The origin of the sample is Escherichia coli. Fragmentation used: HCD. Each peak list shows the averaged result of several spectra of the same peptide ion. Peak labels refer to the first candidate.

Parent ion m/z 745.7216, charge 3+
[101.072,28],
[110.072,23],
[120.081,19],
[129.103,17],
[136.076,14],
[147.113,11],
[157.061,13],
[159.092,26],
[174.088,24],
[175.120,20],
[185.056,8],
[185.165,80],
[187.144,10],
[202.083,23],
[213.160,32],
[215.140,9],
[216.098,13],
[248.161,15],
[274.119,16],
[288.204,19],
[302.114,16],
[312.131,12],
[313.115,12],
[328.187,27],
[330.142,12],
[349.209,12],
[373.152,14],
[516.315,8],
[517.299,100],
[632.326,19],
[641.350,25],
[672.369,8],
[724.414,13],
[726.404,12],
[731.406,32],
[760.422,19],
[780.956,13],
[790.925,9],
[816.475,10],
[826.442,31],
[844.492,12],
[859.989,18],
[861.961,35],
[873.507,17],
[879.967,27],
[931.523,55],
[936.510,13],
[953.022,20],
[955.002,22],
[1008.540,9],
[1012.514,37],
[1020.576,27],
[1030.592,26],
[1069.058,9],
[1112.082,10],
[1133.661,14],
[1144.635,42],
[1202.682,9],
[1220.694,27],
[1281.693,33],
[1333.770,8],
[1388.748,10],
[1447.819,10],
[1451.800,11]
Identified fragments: y1 +K 147.113, y2 +T 248.161, y3 +T 349.209, y5 +PA 517.299, y6 +D 632.326, y7 +K 760.422, y8 +L 873.507, y9 +F 1020.576, y10 +L 1133.661, y11 +S 1220.694, y12 +L 1333.770, y13 +N 1447.819, y13²⁺ 724.414, y14²⁺ +L 780.956, y15²⁺ +A 816.475, y16²⁺ +S 859.989, y18²⁺ +GE 953.022, y1-H2O 129.103, y11-H2O 1202.682, y19-NH3²⁺ 1008.540, b2-H2O 185.056, b3-H2O 313.115, immonium Q 101.072, immonium F 120.081
Proposed peptide: N(deam)SQGESALNLSLFLKDPATTK
Confidence in the match: secure, 98%
Next best: -
PTMs: deamidation on N1
Explained intensity: 34%
From protein: Protein YdgA (ydgA, P77804)
Organism: Escherichia coli